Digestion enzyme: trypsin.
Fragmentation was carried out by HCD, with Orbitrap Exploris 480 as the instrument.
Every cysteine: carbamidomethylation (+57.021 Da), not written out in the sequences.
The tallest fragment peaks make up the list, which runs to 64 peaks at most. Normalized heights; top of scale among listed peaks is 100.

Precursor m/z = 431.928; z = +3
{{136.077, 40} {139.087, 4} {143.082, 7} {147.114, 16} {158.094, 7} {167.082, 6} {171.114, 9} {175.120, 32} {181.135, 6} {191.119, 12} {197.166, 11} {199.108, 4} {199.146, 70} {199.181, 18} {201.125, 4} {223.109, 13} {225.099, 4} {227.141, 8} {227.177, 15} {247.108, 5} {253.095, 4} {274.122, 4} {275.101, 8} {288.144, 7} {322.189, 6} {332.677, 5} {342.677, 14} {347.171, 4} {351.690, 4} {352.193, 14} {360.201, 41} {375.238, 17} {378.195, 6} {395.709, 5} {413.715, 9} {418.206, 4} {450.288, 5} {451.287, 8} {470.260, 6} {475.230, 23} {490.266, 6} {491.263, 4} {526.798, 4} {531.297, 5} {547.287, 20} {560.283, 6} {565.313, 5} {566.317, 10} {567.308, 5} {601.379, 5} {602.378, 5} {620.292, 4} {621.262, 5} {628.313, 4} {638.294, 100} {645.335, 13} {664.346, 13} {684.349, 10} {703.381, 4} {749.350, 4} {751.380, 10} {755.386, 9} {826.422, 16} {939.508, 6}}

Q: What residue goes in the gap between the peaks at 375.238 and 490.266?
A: The distance between the peaks is 115.028, which fits the residue mass of asparagine (N) with deamidation, 115.027.

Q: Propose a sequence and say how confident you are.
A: KIIIAAHGN[Deamidated]SLR
Estimated probability: 0.99
Also possible: none found

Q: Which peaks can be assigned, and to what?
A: y1-NH3 158.094 | y1 175.120 | y6²⁺ 342.677 | y3 375.238 | y7²⁺ 378.195 | y8²⁺ 413.715 | y9²⁺ 470.260 | y4 490.266 | y10²⁺ 526.798 | y5 547.287 | y6 684.349 | y7 755.386 | y8 826.422 | y9 939.508

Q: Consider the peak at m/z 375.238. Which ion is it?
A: That peak, m/z 375.238, is y3: the last 3 residues (SLR), charge 1+.

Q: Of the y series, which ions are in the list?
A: y1, y3, y4, y5, y6, y7, y8, y9 and y10.

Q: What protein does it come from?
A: Phosphoglycerate mutase (PGLYM, Q3S2I9), residues 182 to 193.

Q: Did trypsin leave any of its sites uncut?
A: The enzyme failed to cut after K1, giving a count of 1.